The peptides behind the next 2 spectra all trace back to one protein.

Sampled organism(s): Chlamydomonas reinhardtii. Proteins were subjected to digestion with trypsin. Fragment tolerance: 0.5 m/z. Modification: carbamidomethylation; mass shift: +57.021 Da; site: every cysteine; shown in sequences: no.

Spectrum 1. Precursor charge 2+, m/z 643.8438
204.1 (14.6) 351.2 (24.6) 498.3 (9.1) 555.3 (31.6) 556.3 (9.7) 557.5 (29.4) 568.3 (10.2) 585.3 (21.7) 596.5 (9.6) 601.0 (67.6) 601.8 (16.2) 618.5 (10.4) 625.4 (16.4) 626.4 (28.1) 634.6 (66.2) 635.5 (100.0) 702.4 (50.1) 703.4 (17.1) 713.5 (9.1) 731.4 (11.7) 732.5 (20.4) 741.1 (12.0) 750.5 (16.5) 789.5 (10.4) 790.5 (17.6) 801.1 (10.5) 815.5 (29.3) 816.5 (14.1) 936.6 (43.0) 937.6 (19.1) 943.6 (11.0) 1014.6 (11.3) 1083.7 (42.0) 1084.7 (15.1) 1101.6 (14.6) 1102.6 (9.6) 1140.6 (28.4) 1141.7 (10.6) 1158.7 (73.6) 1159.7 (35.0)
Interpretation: KGSAQIFGFFGK [confident, 99%]
Ion assignments:
m/z 1158.7: y11
m/z 634.6: p-18^2
m/z 702.4: y6
m/z 936.6: b9
m/z 1083.7: b10
m/z 1159.7: y11+i
m/z 555.3: y5
m/z 815.5: y7
m/z 1140.6: b11
m/z 351.2: y3
m/z 585.3: b6
m/z 732.5: b7
m/z 937.6: b9+i
m/z 703.4: y6+i
m/z 1084.7: b10+i
m/z 1101.6: y10
m/z 204.1: y2
m/z 816.5: y7+i
m/z 1014.6: y9
m/z 943.6: y8
m/z 1141.7: b11+i
m/z 789.5: b8
m/z 568.3: b6-17
m/z 556.3: y5+i
m/z 1102.6: y10+i
m/z 498.3: y4

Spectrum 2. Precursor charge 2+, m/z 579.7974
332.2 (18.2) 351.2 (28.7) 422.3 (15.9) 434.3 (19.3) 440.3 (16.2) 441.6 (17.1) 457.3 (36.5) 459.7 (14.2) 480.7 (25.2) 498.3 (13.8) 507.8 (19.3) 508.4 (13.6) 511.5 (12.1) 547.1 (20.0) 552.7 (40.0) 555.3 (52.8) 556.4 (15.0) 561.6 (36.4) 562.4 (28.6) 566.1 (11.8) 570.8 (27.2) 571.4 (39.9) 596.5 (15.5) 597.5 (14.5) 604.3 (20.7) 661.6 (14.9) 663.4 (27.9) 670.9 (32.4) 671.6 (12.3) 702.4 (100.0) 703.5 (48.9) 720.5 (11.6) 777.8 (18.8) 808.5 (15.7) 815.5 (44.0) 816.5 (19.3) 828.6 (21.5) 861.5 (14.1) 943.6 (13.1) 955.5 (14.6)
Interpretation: GSAQIFGFFGK [confident, 99%]
Ion assignments:
m/z 702.4: y6
m/z 555.3: y5
m/z 703.5: y6+i
m/z 815.5: y7
m/z 457.3: b5
m/z 351.2: y3
m/z 570.8: p-18^2
m/z 604.3: b6
m/z 507.8: y9^2
m/z 816.5: y7+i
m/z 440.3: b5-17
m/z 808.5: b8
m/z 556.4: y5+i
m/z 955.5: b9
m/z 498.3: y4
m/z 943.6: y8

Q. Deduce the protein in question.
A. NAD(P)-binding domain-containing protein (CHLRE_06g269050v5, A0A2K3DN68).

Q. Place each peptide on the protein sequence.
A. KGSAQIFGFFGK (479-490), GSAQIFGFFGK (480-490).

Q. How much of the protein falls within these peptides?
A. Of the 898 residues in the protein, the peptides cover 12, or 1%.